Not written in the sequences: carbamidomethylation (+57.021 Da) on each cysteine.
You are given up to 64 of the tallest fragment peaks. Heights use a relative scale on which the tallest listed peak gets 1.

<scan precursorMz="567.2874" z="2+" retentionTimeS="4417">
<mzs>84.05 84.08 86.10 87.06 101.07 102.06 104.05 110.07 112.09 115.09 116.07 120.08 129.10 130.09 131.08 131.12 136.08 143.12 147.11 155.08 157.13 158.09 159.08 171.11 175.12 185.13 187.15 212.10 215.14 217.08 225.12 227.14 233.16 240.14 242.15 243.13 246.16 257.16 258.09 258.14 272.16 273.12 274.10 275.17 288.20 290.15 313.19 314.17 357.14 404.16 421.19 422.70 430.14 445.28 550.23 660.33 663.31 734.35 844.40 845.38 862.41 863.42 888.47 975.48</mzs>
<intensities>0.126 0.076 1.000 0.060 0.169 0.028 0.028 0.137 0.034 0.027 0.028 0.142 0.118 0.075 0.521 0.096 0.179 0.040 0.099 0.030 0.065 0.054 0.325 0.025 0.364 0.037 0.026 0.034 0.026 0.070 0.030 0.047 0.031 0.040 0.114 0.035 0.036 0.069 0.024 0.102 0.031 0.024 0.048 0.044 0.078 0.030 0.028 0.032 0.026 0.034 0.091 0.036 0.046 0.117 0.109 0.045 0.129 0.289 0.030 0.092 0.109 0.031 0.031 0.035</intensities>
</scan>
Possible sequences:
  SALQALEMDR - 0.99
PTMs: none | Chemical formula: C46H80N14O17S | Theoretical neutral mass: 1132.5547 Da | Mass error: +4.9 ppm | Explained intensity: 65% | Protein: Spliceosome associated factor 3, U4/U6 recycling protein (SART3, Q15020) | Position in protein: 758-767 | Precursor neutral mass: 1132.560 Da | Stretches of unproven order: S1-A2
Explained peaks: Imm-L/I at 86.10 | a(2) at 131.08 | y(1) at 175.12 | b(2) at 159.08 | y(6) at 734.35 | Imm-Q at 101.07 | y(5) at 663.31 | Imm-E-H2O at 84.05 | internal LQ at 242.15 | y(7) at 862.41 | y(4) at 550.23 | y(7)-NH3 at 845.38 | y(3) at 421.19 | internal AL-CO at 157.13 | y(1)-NH3 at 158.09 | internal AL at 185.13 | y(7)-H2O(2+) at 422.70 | internal LE at 243.13 | y(3)-NH3 at 404.16 | Imm-R-NH3 at 112.09 | internal ALE at 314.17 | b(3) at 272.16 | internal LE-H2O at 225.12 | y(2) at 290.15 | y(7)-H2O at 844.40 | internal ALQ at 313.19 | Imm-E at 102.06 | Imm-M at 104.05 | internal LE-CO at 215.14

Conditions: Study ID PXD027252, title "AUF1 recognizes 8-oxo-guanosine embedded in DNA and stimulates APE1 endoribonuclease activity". Organism: Homo sapiens. The sample was digested using trypsin. Instrument: Q Exactive (fragmentation by HCD).